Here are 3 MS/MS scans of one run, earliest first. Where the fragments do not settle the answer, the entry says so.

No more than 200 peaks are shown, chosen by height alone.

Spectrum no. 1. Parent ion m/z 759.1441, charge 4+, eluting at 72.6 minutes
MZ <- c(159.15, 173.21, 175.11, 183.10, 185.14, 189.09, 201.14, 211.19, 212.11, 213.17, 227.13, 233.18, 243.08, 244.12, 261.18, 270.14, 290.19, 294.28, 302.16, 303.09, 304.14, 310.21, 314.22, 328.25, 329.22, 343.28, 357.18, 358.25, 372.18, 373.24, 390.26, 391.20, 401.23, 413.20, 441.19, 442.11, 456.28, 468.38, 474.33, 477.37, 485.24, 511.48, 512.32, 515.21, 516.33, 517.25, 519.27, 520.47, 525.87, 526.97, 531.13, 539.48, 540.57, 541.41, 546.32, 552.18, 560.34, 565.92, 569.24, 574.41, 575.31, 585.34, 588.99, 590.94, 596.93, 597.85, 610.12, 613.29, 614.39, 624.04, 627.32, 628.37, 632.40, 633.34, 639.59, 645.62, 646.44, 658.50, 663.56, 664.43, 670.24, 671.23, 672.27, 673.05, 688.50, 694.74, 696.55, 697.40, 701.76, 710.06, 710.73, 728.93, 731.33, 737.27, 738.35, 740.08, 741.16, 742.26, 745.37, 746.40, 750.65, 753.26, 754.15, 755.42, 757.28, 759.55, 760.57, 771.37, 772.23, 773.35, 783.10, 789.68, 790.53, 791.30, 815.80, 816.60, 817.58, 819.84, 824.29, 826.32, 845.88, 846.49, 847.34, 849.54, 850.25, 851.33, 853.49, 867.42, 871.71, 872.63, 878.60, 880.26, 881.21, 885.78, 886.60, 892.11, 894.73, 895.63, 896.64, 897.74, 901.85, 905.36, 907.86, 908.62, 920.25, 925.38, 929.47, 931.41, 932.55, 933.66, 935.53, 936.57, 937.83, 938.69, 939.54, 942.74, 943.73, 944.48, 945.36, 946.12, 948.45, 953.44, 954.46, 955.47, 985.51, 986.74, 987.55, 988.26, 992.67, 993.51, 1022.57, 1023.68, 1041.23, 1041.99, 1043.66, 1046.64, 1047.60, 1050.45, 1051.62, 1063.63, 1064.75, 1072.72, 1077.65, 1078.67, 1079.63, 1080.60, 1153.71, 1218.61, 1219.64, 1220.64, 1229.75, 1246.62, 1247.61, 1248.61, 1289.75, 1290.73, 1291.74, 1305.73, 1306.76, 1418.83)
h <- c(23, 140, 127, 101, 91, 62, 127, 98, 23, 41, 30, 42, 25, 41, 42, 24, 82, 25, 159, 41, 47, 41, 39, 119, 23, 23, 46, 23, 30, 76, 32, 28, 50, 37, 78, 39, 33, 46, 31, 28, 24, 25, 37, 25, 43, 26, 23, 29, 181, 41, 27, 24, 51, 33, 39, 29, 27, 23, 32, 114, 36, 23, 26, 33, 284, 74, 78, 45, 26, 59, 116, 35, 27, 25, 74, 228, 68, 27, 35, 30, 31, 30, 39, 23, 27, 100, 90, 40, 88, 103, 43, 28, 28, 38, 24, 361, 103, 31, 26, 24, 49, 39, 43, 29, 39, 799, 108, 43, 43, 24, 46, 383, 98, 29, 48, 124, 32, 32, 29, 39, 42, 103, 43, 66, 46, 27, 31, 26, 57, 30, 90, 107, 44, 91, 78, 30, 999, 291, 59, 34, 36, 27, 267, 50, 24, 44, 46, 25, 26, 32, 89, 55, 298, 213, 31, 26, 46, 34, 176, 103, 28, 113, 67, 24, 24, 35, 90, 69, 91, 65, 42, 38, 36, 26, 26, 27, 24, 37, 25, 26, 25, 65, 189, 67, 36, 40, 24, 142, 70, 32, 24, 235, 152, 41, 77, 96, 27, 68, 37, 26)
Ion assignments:
y1	175.11
y4	516.33
y5	613.29
y8	935.53
y11^2	696.55
y12^2	740.08
y13^2	789.68
y15^2	894.73
y15^3	596.93
y17^2	992.67
y18^3	694.74
y24^3	907.86
y25^3	945.36
b2	201.14
b3	314.22
b4	401.23
b8	824.29
b9	953.44
b10	1050.45
b10^2	525.87
b11^2	574.41
b12	1246.62
b2-18	183.10
a2	173.21
a12	1218.61
immonium W	159.15
y8 isotope	936.57
b9 isotope	954.46
b10 isotope	1051.62
b12 isotope	1247.61
Suggested sequence: SLLSSAENEPPVPLVSNWRPPQPINNR with a sodium ion in place of a proton (+21.982 Da) (unlocalised), probability 90%

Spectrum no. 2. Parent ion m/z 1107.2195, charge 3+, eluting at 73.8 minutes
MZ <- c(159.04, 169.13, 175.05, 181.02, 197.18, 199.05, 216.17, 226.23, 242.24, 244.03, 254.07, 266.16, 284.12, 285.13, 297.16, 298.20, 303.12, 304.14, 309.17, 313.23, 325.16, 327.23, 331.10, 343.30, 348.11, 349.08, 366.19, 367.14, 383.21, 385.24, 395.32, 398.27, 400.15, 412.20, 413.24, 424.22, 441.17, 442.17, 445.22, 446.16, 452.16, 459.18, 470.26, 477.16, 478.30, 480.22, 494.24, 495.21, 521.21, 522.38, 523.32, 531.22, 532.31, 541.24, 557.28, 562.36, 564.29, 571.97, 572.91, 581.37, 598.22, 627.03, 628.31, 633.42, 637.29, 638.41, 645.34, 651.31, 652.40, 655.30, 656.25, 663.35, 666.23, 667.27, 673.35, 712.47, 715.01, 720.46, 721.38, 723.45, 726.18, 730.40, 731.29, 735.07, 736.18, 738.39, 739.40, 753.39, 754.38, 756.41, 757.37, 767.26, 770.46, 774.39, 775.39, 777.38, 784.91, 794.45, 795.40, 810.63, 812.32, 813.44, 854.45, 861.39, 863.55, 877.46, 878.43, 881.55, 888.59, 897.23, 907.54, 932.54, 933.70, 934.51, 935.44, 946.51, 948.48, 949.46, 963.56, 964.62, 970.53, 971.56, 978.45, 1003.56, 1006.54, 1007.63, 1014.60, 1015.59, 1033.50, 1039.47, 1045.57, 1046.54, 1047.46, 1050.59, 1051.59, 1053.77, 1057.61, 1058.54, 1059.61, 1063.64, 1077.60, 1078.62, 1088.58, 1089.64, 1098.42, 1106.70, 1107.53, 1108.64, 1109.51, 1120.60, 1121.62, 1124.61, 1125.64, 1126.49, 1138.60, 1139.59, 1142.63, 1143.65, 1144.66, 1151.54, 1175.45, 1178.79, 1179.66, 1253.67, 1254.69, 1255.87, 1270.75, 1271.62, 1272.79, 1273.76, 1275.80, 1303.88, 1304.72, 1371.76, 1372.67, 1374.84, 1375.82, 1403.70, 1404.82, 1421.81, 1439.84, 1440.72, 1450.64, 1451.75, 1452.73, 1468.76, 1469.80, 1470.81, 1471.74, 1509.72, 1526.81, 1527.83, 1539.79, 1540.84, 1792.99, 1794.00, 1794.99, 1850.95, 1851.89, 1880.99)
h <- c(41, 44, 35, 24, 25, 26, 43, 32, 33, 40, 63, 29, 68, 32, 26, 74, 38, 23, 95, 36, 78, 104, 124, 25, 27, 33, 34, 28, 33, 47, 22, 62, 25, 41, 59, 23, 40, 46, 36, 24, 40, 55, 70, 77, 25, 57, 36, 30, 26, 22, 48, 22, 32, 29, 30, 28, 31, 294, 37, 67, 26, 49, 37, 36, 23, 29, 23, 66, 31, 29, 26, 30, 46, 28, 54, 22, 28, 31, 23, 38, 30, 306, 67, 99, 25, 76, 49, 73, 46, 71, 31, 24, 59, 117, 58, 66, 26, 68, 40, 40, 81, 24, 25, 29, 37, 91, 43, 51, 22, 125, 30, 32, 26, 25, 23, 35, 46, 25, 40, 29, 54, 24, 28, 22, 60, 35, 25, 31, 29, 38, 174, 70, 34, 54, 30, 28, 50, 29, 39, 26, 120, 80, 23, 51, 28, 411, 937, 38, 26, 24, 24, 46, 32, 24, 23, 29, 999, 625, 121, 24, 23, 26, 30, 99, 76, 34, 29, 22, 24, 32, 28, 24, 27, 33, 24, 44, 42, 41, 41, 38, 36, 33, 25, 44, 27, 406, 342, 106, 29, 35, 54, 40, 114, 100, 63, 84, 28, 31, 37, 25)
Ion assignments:
y4	445.22
y5	532.31
y6	633.42
y7	730.40
y8	877.46
y9	948.48
y10	1045.57
y11	1142.63
y11^2	571.97
y12	1270.75
y13	1371.76
y14	1468.76
y14^2	735.07
y15	1539.79
y18	1792.99
y18^2	897.23
b2	175.05
b4	349.08
b5	477.16
b7	673.35
b8	774.39
b10	970.53
b11	1057.61
b13	1253.67
b14	1439.84
b15	1526.81
b16^2	812.32
b19	1850.95
y2-18	216.17
y3-18	313.23
y11-18	1124.61
b5-18	459.18
b7-18	655.30
b8-18	756.41
b4-18 or y3	331.10
immonium W	159.04
b5 isotope	478.30
y7 isotope	731.29
b8 isotope	775.39
y8 isotope	878.43
y9 isotope	949.46
b10 isotope	971.56
y10 isotope	1046.54
b11 isotope	1058.54
y11-18 isotope	1125.64
y11 isotope	1143.65
b13 isotope	1254.69
y12 isotope	1271.62
y13 isotope	1372.67
b14 isotope	1440.72
y14 isotope	1469.80
b15 isotope	1527.83
y15 isotope	1540.84
y18 isotope	1794.00
b19 isotope	1851.89
Suggested sequence: SSSSQPVTPVSPVWSPGVAPTQPPAFPTSNPSK selected as M+1, probability 30% / SSSSQPVTPVSPVWSPGVAPTQ[Deamidated]PPAFPTSNPSK, probability 20% / none of these, probability 50%

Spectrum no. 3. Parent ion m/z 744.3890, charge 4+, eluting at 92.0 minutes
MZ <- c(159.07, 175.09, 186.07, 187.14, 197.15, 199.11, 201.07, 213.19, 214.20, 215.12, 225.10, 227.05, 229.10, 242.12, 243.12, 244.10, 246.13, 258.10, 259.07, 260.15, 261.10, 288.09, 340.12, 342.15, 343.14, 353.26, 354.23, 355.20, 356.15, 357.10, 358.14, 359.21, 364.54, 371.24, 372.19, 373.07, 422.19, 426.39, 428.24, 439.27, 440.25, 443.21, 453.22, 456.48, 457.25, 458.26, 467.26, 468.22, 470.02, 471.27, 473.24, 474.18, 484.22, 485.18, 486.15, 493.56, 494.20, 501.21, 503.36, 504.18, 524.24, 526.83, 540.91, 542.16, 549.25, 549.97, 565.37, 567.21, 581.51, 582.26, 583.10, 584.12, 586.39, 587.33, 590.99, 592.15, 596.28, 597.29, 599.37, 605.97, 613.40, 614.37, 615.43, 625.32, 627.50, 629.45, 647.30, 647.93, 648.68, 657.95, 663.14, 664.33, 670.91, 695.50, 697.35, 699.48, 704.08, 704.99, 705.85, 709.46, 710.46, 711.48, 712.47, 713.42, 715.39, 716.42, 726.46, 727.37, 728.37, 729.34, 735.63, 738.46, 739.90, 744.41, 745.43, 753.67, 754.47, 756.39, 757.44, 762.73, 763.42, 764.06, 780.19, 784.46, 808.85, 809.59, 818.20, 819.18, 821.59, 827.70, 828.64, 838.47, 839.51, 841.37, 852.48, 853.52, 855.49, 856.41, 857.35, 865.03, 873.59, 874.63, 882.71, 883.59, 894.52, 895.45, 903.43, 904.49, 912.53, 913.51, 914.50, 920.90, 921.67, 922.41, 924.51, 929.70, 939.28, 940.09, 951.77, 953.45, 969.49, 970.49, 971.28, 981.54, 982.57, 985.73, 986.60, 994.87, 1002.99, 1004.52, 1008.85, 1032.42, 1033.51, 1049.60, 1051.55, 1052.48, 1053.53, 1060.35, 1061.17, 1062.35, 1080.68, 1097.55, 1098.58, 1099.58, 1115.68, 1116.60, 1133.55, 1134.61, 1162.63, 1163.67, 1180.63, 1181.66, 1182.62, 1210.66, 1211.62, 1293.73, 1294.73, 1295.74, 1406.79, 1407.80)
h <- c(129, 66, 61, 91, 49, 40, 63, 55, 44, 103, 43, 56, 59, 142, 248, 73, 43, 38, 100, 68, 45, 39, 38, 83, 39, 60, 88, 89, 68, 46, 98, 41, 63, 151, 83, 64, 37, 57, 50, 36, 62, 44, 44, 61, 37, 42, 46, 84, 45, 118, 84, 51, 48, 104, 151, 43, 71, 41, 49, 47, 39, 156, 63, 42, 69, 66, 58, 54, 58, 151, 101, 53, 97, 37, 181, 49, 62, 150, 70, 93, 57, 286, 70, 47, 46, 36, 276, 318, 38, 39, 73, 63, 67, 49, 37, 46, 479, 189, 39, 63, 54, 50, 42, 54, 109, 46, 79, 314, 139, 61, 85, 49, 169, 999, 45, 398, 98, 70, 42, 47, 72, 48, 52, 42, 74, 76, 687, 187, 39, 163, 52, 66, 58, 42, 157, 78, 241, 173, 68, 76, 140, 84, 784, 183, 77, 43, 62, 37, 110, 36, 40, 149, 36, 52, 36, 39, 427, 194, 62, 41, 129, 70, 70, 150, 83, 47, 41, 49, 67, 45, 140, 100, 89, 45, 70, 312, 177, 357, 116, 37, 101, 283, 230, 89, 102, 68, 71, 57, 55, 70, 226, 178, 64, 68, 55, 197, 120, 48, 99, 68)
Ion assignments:
y1	175.09
y2	246.13
y4	473.24
y5	586.39
y6	715.39
y7	852.48
y8	981.54
y9	1052.48
y9^2	526.83
y10	1180.63
y10^2	590.99
y11	1293.73
y11^2	647.30
y12	1406.79
y12^2	704.08
y13^2	753.67
y14^2	818.20
y15^2	882.71
y16^2	939.28
y17^2	1002.99
y19^2	1060.35
b2	242.12
b3	371.24
b5	614.37
b6	727.37
b7	855.49
b8	912.53
b9	969.49
b10	1097.55
b11	1210.66
b11^2	605.97
b14^2	784.46
y2-17	229.10
y10-18	1162.63
b3-18	353.26
b3-17	354.23
b5-18	596.28
b5-17	597.29
b7-17	838.47
b8-18	894.52
y5 isotope	587.33
b5 isotope	615.43
y6 isotope	716.42
b6 isotope	728.37
y7 isotope	853.52
b8 isotope	913.51
b9 isotope	970.49
y8 isotope	982.57
y9 isotope	1053.53
b10 isotope	1098.58
y10 isotope	1181.66
b11 isotope	1211.62
y11 isotope	1294.73
y12 isotope	1407.80
Suggested sequence: KLEDQLQGGQLEEVILQAEHELNLAR selected as M+1, probability 40% / KLEDQLQGGQ[Deamidated]LEEVILQAEHELNLAR, probability 20% / KLEDQLQGGQLEEVILQ[Deamidated]AEHELNLAR, probability 15% / none of these, probability 25%

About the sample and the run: Sample organism: Homo sapiens. Recorded for this sample: material: skeletal muscle biopsy; clinical group: healthy (no neuromuscular disorder); extract: whole tissue protein lysate, tryptic digest. Peptides were produced with trypsin as the protease. The instrument in this experiment was Orbitrap Fusion Lumos; ions were fragmented by HCD. Fragment tolerance: 0.5 m/z.